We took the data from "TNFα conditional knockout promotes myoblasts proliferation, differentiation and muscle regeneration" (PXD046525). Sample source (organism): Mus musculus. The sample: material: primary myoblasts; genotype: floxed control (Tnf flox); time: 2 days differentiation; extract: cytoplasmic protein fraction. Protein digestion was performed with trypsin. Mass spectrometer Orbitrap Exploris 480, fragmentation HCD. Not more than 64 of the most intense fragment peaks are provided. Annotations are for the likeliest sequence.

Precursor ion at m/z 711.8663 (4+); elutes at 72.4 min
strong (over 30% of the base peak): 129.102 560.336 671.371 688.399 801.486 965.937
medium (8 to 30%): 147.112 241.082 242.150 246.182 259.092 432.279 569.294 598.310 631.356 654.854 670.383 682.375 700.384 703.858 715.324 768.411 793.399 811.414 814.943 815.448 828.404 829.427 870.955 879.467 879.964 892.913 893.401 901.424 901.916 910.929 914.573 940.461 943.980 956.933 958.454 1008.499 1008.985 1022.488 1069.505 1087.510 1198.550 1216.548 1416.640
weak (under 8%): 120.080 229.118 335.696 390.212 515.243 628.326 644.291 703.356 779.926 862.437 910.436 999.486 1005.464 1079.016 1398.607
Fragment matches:
y1-H2O	129.10
y1	147.11
EE-H2O internal	241.08
QL internal	242.15
y2	246.18
EE internal	259.09
y6-H2O(2+)	335.70
y4	432.28
KEEQ internal	515.24
y5	560.34
b5-H2O	569.29
b11(2+)	644.29
y6-H2O	670.38
y6-NH3	671.37
b6-H2O	682.38
y6	688.40
b6	700.38
y7	801.49
b7-H2O	811.41
y14(2+)	814.94
y14(2+) isotope	815.45
b7	829.43
y15-NH3(2+)	870.96
y15(2+)	879.47
y15(2+) isotope	879.96
b15-H2O(2+)	892.91
b15-NH3(2+)	893.40
b15(2+)	901.92
y8	914.57
b8-H2O	940.46
y16(2+)	943.98
b16-H2O(2+)	956.93
b8	958.45
b16(2+)	965.94
y17-H2O(2+)	999.49
y17(2+)	1008.50
b17(2+)	1022.49
b9-H2O	1069.51
b18(2+)	1079.02
b9	1087.51
b10-H2O	1198.55
b10	1216.55
b12-H2O	1398.61
b12	1416.64
Assignment: ESLKELEEEEAEKEEQLLQQSVVK
Confidence: 0.99
Mods: none; Formula: C121H202N30O48; Theoretical neutral mass: 2843.4288 Da; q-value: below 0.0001; Source protein: Phosducin-like protein 3 (Pdcl3, Q8BVF2); Taxon: Mus musculus; Stretches of unproven order: E1-L6, K13-E15, S21-V22